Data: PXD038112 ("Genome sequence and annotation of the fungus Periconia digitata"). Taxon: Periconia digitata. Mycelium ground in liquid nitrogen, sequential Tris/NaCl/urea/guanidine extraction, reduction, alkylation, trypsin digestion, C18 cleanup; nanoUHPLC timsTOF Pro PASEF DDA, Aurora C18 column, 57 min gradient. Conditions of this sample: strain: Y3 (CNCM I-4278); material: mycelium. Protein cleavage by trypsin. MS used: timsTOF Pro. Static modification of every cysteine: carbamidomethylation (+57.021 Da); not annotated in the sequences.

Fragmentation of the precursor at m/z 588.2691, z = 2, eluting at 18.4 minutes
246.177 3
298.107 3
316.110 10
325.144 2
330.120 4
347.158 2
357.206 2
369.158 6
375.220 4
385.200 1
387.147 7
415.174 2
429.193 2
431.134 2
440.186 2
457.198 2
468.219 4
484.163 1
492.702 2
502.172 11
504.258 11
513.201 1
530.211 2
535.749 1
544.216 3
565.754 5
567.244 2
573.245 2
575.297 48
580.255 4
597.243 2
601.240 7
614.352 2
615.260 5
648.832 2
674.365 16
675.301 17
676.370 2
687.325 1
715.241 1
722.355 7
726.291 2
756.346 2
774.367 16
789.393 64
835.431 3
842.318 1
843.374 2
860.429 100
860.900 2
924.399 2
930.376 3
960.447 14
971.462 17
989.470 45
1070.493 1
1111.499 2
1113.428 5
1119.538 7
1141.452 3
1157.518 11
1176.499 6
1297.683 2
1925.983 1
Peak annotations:
246.18	y2 +VK
375.22	y3 +E
504.26	y4 +E
575.30	y5 +A
674.37	y6 +V
789.39	y7 +D
860.43	y8 +A
989.47	y9 +E
316.11	b3 +DAE
387.15	b4 +A
502.17	b5 +D
601.24	b6 +V
357.21	y3-H2O
971.46	y9-H2O
484.16	b5-H2O
573.25	a6
429.19	internal VAEE
What it could be:
* DAEADVAEEVK: confident, 99%
PTMs: none
Molecular formula: C48H78N12O22
Monoisotopic mass: 1174.5354 Da
Backbone bonds with an ion: 8 of 10
Protein match: Nuclear segregation protein (PDIGIT_LOCUS7696, A0A9W4UHY6)
Measured neutral mass: 1174.524 Da
Order not shown by the fragments: D1-A2, V10-K11